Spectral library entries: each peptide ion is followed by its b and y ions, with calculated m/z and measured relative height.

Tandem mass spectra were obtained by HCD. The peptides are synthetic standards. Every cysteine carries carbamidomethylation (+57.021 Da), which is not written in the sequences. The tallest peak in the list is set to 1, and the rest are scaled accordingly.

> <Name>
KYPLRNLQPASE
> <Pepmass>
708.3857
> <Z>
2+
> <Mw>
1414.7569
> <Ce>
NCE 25
• [148.06,0.030] y1
• [235.09,0.118] y2
• [292.17,0.265] b2
• [306.13,0.021] y3
• [403.18,0.959] y4
• [507.30,0.116] b8²⁺
• [531.24,0.062] y5
• [555.82,0.072] b9²⁺
• [562.81,0.182] y10²⁺
• [591.34,0.396] b10²⁺
• [634.86,0.302] b11²⁺
• [644.33,0.186] y6
• [644.34,0.186] y11²⁺
• [885.53,0.146] b7
• [914.47,0.030] y8
• [1013.59,1.000] b8
• [1027.55,0.032] y9
• [1124.61,0.978] y10
• [1181.68,0.042] b10
• [1287.67,0.134] y11

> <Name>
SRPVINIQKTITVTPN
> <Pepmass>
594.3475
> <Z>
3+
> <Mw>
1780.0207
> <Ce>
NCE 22
• [133.06,0.110] y1
• [230.11,1.000] y2
• [244.14,0.035] b2
• [331.16,0.160] y3
• [390.74,0.011] b7²⁺
• [440.26,0.016] b4
• [531.28,0.017] y5
• [553.35,0.040] b5
• [625.88,0.041] b11²⁺
• [667.39,0.052] b6
• [725.94,0.166] b13²⁺
• [776.46,0.617] b14²⁺
• [780.47,0.034] b7
• [908.53,0.053] b8

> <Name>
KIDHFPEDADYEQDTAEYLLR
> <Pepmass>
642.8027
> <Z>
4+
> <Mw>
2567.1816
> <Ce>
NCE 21
• [175.12,0.183] y1
• [282.68,0.073] y4²⁺
• [288.20,0.267] y2
• [321.17,0.022] b5²⁺
• [347.20,0.038] y5²⁺
• [357.21,0.016] b3
• [382.72,0.108] y6²⁺
• [401.29,0.260] y3
• [433.24,0.118] y7²⁺
• [434.22,0.047] b7²⁺
• [444.53,0.020] b11³⁺
• [487.55,0.173] b12³⁺
• [490.76,0.035] y8²⁺
• [491.74,0.040] b8²⁺
• [494.27,0.029] b4
• [527.25,0.065] b9²⁺
• [530.24,0.070] b13³⁺
• [554.79,0.194] y9²⁺
• [564.35,0.703] y4
• [568.58,0.180] b14³⁺
• [584.77,0.519] b10²⁺
• [602.26,0.294] b15³⁺
• [625.94,0.044] b16³⁺
• [641.34,0.113] b5
• [666.30,0.792] b11²⁺
• [668.95,0.072] b17³⁺
• [693.39,1.000] y5
• [723.31,0.029] b18³⁺
• [730.82,0.945] b12²⁺
• [764.43,0.685] y6
• [794.85,0.319] b13²⁺
• [852.36,0.500] b14²⁺
• [865.48,0.310] y7
• [902.89,0.220] b15²⁺
• [938.41,0.192] b16²⁺
• [980.50,0.341] y8
• [1002.93,0.189] b17²⁺
• [1084.46,0.056] b18²⁺
• [1108.56,0.076] y9
• [1141.00,0.029] b19²⁺
• [1168.53,0.034] b10
• [1331.59,0.017] b11

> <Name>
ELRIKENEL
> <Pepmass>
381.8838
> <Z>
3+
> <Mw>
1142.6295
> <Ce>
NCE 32
• [132.10,1.000] y1
• [243.13,0.221] b2
• [399.24,0.415] b3
• [442.25,0.097] b7²⁺
• [512.32,0.234] b4
• [640.41,0.133] b5
• [769.46,0.076] b6

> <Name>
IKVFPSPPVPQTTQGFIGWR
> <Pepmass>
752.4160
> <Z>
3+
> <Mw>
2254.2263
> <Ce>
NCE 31
• [175.12,0.279] y1
• [242.19,0.133] b2
• [341.25,0.100] b3
• [361.20,0.054] y2
• [385.23,0.223] b7²⁺
• [418.22,0.341] y3
• [433.76,0.094] b8²⁺
• [482.75,0.036] y8²⁺
• [483.29,0.038] b9²⁺
• [488.32,0.136] b4
• [531.30,0.209] y4
• [531.82,0.044] b10²⁺
• [645.83,1.000] y11²⁺
• [672.41,0.197] b6
• [678.37,0.151] y5
• [695.37,0.038] y12²⁺
• [735.39,0.776] y6
• [769.46,0.052] b7
• [792.42,0.342] y14²⁺
• [863.45,0.415] y7
• [964.50,0.401] y8
• [965.58,0.753] b9
• [1065.55,0.465] y9
• [1190.69,0.053] b11
• [1193.61,0.088] y10
• [1290.66,0.404] y11

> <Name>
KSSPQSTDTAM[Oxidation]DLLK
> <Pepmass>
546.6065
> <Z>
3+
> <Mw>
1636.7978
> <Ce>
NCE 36
• [147.11,0.813] y1
• [200.61,0.093] b4²⁺
• [216.13,0.268] b2
• [260.20,0.542] y2
• [264.64,0.270] b5²⁺
• [303.17,0.694] b3
• [308.16,0.065] b6²⁺
• [353.69,0.109] y6²⁺
• [373.28,0.452] y3
• [404.22,0.077] y7²⁺
• [466.72,0.037] b9²⁺
• [488.31,0.535] y4
• [502.24,0.047] b10²⁺
• [528.28,0.884] b5
• [615.31,0.334] b6
• [635.34,0.905] y5
• [706.38,1.000] y6
• [716.36,0.146] b7
• [807.43,0.800] y7
• [831.38,0.440] b8
• [922.46,0.684] y8
• [932.43,0.083] b9
• [1003.47,0.072] b10
• [1023.50,0.145] y9
• [1110.53,0.130] y10
• [1265.53,0.052] b12

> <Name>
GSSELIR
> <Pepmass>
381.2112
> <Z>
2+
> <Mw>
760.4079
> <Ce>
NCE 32
• [145.06,0.150] b2
• [175.12,0.577] y1
• [288.20,0.441] y2
• [401.29,1.000] y3
• [530.33,0.494] y4
• [617.36,0.728] y5

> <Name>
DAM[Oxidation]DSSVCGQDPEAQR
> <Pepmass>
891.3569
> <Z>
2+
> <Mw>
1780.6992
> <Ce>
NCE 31
• [175.12,0.093] y1
• [187.07,0.034] b2
• [303.18,0.084] y2
• [334.11,0.149] b3
• [374.21,0.149] y3
• [449.13,0.133] b4
• [536.17,0.099] b5
• [600.31,1.000] y5
• [623.20,0.053] b6
• [715.34,0.141] y6
• [722.27,0.035] b7
• [843.40,0.048] y7
• [882.30,0.016] b8
• [900.42,0.332] y8
• [1060.45,0.674] y9
• [1159.52,0.197] y10
• [1246.55,0.229] y11
• [1333.58,0.088] y12
• [1448.61,0.091] y13

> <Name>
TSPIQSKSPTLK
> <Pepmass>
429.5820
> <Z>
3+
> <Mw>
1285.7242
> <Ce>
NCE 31
• [147.11,0.339] y1
• [189.09,0.706] b2
• [229.65,0.077] y4²⁺
• [260.20,0.162] y2
• [273.17,0.044] y5²⁺
• [286.14,0.027] b3
• [361.24,0.039] y3
• [380.73,0.036] y7²⁺
• [399.22,0.050] b4
• [444.76,0.194] y8²⁺
• [458.30,0.504] y4
• [501.30,0.453] y9²⁺
• [545.33,0.447] y5
• [549.83,1.000] y10²⁺
• [593.35,0.197] y11²⁺
• [673.42,0.149] y6
• [760.46,0.659] y7
• [888.51,0.646] y8
• [1001.60,0.144] y9

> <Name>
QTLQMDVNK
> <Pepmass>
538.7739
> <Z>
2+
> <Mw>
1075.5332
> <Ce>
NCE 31
• [147.11,0.465] y1
• [230.11,0.247] b2
• [261.16,0.841] y2
• [343.20,0.275] b3
• [360.22,0.489] y3
• [475.25,0.554] y4
• [606.29,1.000] y5
• [717.32,0.736] b6
• [734.35,0.568] y6
• [847.43,0.600] y7
• [930.43,0.067] b8
• [948.48,0.212] y8

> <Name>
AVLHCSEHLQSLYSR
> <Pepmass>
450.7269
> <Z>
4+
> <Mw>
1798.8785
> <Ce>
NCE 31
• [171.11,0.162] b2
• [175.12,0.164] y1
• [213.11,0.039] y3²⁺
• [262.15,0.295] y2
• [269.65,0.009] y4²⁺
• [407.21,0.050] y10³⁺
• [421.26,0.011] b4
• [421.54,0.010] b11³⁺
• [425.21,1.000] y3
• [433.74,0.012] y7²⁺
• [467.71,0.245] b8²⁺
• [502.27,0.079] y8²⁺
• [506.24,0.427] y12³⁺
• [524.26,0.155] b9²⁺
• [538.30,0.068] y4
• [543.93,0.244] y13³⁺
• [566.79,0.012] y9²⁺
• [576.95,0.037] y14³⁺
• [581.29,0.026] b5
• [588.28,0.257] b10²⁺
• [610.31,0.087] y10²⁺
• [625.33,0.320] y5
• [631.80,0.151] b11²⁺
• [690.32,0.417] y11²⁺
• [753.39,0.280] y6
• [758.85,0.111] y12²⁺
• [797.36,0.058] b7
• [866.47,0.120] y7
• [934.42,0.065] b8
• [1003.53,0.024] y8
• [1047.50,0.034] b9
• [1379.64,0.008] y11

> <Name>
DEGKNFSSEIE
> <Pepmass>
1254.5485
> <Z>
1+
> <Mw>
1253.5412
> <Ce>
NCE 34
• [148.06,0.037] y1
• [245.08,0.255] b2
• [261.14,0.105] y2
• [302.10,0.148] b3
• [430.19,0.399] b4
• [544.24,1.000] b5
• [691.30,0.724] b6
• [711.32,0.040] y6
• [778.34,0.302] b7
• [825.36,0.049] y7
• [865.37,0.101] b8
• [953.46,0.085] y8
• [994.41,0.282] b9
• [1010.48,0.151] y9
• [1107.50,0.216] b10
• [1139.52,0.034] y10

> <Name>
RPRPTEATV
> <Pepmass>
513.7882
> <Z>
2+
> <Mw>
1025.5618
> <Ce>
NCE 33
• [118.09,0.333] y1
• [219.13,0.741] y2
• [254.16,0.281] b2
• [369.21,0.737] b6²⁺
• [404.72,0.537] b7²⁺
• [410.26,0.229] b3
• [455.25,0.922] b8²⁺
• [617.31,0.312] y6
• [773.42,0.309] y7
• [808.44,0.171] b7
• [870.47,1.000] y8

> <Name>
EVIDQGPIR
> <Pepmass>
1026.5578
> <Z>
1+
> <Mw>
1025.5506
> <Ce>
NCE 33
• [175.12,0.104] y1
• [385.26,0.037] y3
• [442.28,0.058] y4
• [570.34,1.000] y5
• [642.31,0.044] b6
• [897.52,0.073] y8